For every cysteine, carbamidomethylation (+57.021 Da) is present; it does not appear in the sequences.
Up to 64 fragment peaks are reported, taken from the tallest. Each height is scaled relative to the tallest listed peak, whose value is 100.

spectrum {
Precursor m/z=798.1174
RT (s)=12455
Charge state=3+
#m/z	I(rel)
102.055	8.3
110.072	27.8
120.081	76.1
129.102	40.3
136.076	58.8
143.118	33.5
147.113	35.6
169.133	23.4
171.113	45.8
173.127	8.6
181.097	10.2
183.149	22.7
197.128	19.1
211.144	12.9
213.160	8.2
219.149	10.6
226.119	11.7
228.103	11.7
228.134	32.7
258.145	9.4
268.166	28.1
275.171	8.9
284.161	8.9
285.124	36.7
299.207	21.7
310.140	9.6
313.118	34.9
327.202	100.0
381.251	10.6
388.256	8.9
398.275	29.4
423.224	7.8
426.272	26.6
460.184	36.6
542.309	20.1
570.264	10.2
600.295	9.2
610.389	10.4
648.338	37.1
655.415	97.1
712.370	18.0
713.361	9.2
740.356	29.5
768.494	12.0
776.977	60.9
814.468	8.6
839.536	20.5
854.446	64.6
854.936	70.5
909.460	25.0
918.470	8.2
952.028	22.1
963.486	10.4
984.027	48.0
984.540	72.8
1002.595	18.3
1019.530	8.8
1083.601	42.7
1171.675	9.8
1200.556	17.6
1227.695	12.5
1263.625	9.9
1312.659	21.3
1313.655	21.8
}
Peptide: AVVGVPPDIM(+15.99)GIGPAYAIPVALQK
Probability: 90%
Molecular formula: C111H182N26O30S | Calculated mass: 2391.3236 Da | Error: +2.8 ppm | Measured neutral mass: 2391.330 Da | Order not shown by the fragments: A1-V2, V3-G4, P6-A15, P19-A21
Assigned peaks: b4 (327.202), y6 (655.415), imm. Y (136.076), b2 (171.113), y1-H2O (129.102), y1 (147.113), a2 (143.118), internal GIG (228.134), a5 (398.275), internal IGP (268.166), b5 (426.272), a4 (299.207), y8 (839.536), y9 (1002.595), y7 (768.494), internal GPA (226.119), internal AIPV (381.251), internal PPD (310.140), y2-NH3 (258.145), y2 (275.171), y3 (388.256), internal PPDI (423.224)

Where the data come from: Sample from Homo sapiens. Sample details: method: Q Exactive, LC-MS/MS. Ions fragmented via HCD.